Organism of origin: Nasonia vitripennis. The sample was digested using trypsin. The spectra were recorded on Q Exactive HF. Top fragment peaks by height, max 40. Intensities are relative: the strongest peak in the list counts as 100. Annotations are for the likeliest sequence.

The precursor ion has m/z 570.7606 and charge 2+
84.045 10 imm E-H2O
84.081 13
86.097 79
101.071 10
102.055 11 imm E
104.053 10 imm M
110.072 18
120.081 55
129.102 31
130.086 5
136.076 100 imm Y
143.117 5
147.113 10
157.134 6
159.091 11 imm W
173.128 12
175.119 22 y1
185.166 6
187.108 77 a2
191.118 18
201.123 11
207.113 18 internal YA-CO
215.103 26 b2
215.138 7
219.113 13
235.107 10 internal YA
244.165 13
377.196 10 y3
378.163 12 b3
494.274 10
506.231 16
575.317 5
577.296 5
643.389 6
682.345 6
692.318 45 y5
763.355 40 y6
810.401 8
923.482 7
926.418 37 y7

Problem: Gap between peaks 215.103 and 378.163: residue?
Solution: Gap of 163.060 observed, consistent with residue mass 163.063 for tyrosine (Y).

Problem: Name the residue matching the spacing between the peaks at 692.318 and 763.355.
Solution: The separation is 71.037, consistent with alanine (A) at residue mass 71.037.

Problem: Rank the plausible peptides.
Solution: DVYAWEAMR [99%]

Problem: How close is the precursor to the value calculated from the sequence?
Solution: Computed m/z 570.7608, giving -0.3 ppm error.

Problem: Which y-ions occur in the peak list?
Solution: y1, y3, y5, y6 and y7.

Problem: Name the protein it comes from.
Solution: Leukotriene A(4) hydrolase (A0A7M7G9D0), residues 613 to 621.

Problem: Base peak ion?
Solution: At m/z 136.076 the ion is imm Y, which denotes the immonium ion of tyrosine.